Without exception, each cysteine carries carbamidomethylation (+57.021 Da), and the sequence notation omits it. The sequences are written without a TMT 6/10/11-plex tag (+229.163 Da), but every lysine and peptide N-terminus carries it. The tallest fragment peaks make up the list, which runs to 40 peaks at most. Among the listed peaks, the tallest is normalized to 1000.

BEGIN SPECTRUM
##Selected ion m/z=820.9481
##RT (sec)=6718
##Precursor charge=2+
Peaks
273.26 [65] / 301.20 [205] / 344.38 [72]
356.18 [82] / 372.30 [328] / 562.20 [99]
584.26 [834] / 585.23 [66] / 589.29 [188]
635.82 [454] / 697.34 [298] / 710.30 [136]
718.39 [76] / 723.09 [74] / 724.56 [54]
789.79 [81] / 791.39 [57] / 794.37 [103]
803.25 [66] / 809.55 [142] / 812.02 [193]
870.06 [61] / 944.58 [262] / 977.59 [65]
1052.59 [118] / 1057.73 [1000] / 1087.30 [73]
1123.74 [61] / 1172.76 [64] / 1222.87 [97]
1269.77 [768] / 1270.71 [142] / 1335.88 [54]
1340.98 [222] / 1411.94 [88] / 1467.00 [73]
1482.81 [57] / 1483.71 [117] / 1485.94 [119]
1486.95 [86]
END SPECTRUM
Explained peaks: y5 (589.29), y6 (718.39), y8 (944.58), y9 (1057.73), y10 (1172.76), y11 (1269.77), y11^2+ (635.82), y12 (1340.98), b1 (301.20), b2 (372.30), b4 (584.26), b5 (697.34), b6 (794.37), b8 (1052.59), b9 (1123.74), b10 (1222.87), b11 (1335.88), b12 (1467.00), a1 (273.26), a2 (344.38), parent-18^2+ (812.02), b4 isotope (585.23), y11 isotope (1270.71)
Interpretation: AAPDLPEEAVLMR, 99%
Mods: only the fixed ones
Elemental formula: C69[13C]4H122N17[15N]O22S
Calculated mass: 1639.8806 Da
Mass error: +0.6 ppm
Explained intensity: 80%
Protein match: Dynein-1-alpha heavy chain (PAPYR_6141, A0ABQ8UIC2)
Position in protein: 2168-2180
Taxon: Paratrimastix pyriformis
Precursor neutral mass: 1639.882 Da

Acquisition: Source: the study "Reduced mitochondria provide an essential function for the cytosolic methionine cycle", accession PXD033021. Material from Paratrimastix pyriformis was analysed. Conditions of this sample: material: cells; tmt channels: differential centrifugation subcellular fractions (LOPIT). Digestion enzyme: trypsin. Fragmentation by CID; spectra measured on Orbitrap Fusion. Fragment tolerance: 0.5 m/z.